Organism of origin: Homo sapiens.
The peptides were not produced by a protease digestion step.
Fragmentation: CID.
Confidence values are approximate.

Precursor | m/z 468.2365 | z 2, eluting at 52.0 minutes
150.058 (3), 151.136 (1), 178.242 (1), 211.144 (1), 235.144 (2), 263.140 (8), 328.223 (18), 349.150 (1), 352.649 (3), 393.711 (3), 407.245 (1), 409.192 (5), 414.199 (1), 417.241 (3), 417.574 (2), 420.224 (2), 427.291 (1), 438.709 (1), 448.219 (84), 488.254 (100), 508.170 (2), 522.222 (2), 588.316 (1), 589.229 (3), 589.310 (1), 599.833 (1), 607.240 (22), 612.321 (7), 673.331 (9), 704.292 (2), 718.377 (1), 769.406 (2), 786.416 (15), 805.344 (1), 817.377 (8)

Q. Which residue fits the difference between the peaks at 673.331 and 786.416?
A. The gap comes to 113.085. The residue that fits is leucine or isoleucine (L/I), residue mass 113.084.

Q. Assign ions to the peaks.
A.
- 150.058: y1 +M
- 488.254: y4 +PQL
- 263.140: b2 +VY
- 448.219: b4 +GQ
- 673.331: b6 +PQ
- 786.416: b7 +L
- 235.144: a2
- 420.224: a4
- 349.150: internal YGQ

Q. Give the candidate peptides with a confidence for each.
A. VYGQPQLM
Probability correct: 0.99
Looks chimeric with: SM[Oxidation]SADVPLV (2+), giving y3 328.223, y4 427.291, b5 508.170, b6 607.240, b7 704.292, b8 817.377